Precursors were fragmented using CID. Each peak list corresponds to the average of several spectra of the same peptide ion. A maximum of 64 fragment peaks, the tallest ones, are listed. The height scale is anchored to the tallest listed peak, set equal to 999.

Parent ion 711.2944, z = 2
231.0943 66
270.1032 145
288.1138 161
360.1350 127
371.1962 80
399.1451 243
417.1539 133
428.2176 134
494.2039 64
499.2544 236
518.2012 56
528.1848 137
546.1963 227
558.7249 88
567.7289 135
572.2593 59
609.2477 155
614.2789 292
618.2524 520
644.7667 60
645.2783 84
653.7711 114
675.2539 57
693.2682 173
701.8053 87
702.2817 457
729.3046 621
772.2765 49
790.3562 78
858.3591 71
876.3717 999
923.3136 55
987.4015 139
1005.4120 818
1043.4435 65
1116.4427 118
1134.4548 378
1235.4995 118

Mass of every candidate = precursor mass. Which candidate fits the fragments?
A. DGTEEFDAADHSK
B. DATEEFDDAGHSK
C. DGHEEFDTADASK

Answer: B

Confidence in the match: 0.99
Fragment annotation: 371.1962 y3, 428.2176 y4, 499.2544 y5, 614.2789 y6, 729.3046 y7, 876.3717 y8, 1005.4120 y9, 1134.4548 y10, 567.7289 y10^2, 1235.4995 y11, 618.2524 y11^2, 653.7711 y12^2, 288.1138 b3, 417.1539 b4, 546.1963 b5, 693.2682 b6, 923.3136 b8, 858.3591 y8-H2O, 987.4015 y9-H2O, 494.2039 y9-H2O^2, 1116.4427 y10-H2O, 558.7249 y10-H2O^2, 609.2477 y11-H2O^2, 644.7667 y12-H2O^2, 270.1032 b3-H2O, 399.1451 b4-H2O, 528.1848 b5-H2O, 675.2539 b6-H2O, 518.2012 a5, 702.2817 parent-H2O^2, 231.0943 TE internal, 360.1350 TEE internal, 645.2783 y12-H2O^2 M+1